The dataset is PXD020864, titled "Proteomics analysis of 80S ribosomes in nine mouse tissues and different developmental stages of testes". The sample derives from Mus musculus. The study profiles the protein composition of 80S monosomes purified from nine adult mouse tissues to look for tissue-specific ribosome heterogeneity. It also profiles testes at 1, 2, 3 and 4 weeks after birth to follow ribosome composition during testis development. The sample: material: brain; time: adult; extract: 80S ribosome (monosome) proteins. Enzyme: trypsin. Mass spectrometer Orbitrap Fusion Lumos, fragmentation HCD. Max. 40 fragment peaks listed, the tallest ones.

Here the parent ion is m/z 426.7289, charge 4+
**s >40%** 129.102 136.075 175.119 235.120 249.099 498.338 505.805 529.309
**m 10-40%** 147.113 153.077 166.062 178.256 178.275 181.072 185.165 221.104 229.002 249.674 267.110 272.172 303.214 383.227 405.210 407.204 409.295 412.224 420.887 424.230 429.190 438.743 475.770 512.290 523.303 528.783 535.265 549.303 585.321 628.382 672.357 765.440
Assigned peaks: 175.119 y1; 303.214 y2; 529.309 y4; 628.382 y5; 765.440 y6; 383.227 y6²⁺; 528.783 y8²⁺; 585.321 y9²⁺; 235.120 b2; 407.204 b4; 535.265 b5; 512.290 y4-NH3; 438.743 y7-NH3²⁺; 405.210 QLY internal; 429.190 YQH internal; 136.075 imm. Y
Putative peptide: PHATQLYQHVPEKR (prob. 99%)
Precursor error: -2.3 ppm; Cleavages seen: 9 of 13; Organism: Mus musculus; Neutral mass: 1702.886 Da; Order not shown by the fragments: P1-H2, A3-T4, Y7-Q8, P11-E12